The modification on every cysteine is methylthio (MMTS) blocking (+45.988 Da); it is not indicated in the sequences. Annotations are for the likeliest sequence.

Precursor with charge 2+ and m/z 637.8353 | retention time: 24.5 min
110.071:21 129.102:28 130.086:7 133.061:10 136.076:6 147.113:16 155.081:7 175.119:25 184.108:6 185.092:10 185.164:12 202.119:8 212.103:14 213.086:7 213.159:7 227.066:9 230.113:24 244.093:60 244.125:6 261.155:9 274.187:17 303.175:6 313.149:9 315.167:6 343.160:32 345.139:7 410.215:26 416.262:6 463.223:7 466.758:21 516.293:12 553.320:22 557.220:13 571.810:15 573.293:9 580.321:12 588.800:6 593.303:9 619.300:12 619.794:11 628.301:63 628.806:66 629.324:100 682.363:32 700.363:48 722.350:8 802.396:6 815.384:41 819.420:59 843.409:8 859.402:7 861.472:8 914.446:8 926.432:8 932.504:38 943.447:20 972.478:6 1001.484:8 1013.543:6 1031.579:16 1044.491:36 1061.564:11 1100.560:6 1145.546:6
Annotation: [(110.071, "imm(H)"), (175.119, "y1"), (185.164, "int VL-28"), (213.159, "int VL"), (227.066, "b2-17"), (244.093, "b2"), (303.175, "y2"), (315.167, "a3"), (343.160, "b3"), (410.215, "y6(2+)"), (416.262, "y3"), (466.758, "y7(2+)"), (516.293, "y8(2+)"), (553.320, "y4"), (571.810, "y9-17(2+)"), (580.321, "y9(2+)"), (593.303, "b5"), (629.324, "precursor-17(2+)"), (682.363, "y5"), (722.350, "b6"), (802.396, "y6-17"), (819.420, "y6"), (859.402, "b7"), (932.504, "y7"), (972.478, "b8"), (1031.579, "y8"), (1100.560, "b9")]
Call: DQVLHEHIQR
Assignment confidence: high
Monoisotopic mass: 1273.6527 Da | Share of listed intensity explained: 50% | Cleavages seen: 9 of 9 | Taxon: Rattus norvegicus

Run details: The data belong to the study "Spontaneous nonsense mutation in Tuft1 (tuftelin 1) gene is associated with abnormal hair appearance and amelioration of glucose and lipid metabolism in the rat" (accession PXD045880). organism=Rattus norvegicus. Conditions of this sample: strain: BXH6 recombinant inbred; material: liver; genotype: Tuft1 nonsense mutant. The sample was digested using trypsin. Fragmentation: HCD; instrument: Orbitrap Exploris 480.